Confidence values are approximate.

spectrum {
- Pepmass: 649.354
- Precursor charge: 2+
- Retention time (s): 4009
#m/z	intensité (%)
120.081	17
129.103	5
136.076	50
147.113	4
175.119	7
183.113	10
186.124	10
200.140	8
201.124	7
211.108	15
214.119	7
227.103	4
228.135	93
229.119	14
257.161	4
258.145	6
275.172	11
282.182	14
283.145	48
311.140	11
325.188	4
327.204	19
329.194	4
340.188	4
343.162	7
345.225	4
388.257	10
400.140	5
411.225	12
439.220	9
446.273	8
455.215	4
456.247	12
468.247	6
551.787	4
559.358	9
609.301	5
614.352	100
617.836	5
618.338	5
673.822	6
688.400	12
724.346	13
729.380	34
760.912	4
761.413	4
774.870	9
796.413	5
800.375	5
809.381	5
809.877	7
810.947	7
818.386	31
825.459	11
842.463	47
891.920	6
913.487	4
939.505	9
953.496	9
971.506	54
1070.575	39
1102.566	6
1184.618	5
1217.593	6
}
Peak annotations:
| m/z | ion |
|---|---|
| 129.103 | y1-H2O |
| 147.113 | y1 |
| 186.124 | internal NV-CO |
| 200.140 | a2 |
| 201.124 | internal VE-CO |
| 211.108 | b2-NH3 |
| 214.119 | internal NV |
| 227.103 | internal PE |
| 228.135 | b2 |
| 229.119 | internal VE |
| 257.161 | y2-H2O |
| 258.145 | y2-NH3 |
| 275.172 | y2 |
| 327.204 | b3 |
| 340.188 | internal PEI |
| 343.162 | internal NVE |
| 388.257 | y3 |
| 439.220 | b4-NH3 |
| 455.215 | internal ELDP |
| 456.247 | b4 |
| 468.247 | internal PEIQ |
| 614.352 | y5 |
| 729.380 | y6 |
| 842.463 | y7 |
| 953.496 | y8-H2O |
| 971.506 | y8 |
| 1070.575 | y9 |
| 1184.618 | y10 |
Rank 1: LNVELDPEIQK
Estimated confidence: low, 50%
Alternatives: LNVEIDPEIQK [low, 50%]
I/L variants: identical fragment masses.

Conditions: Sampled organism(s): Homo sapiens. Sample conditions: method: Orbitrap Fusion Lumos, trypsin digest, EThcD. enzyme=trypsin. Fragmentation method: HCD.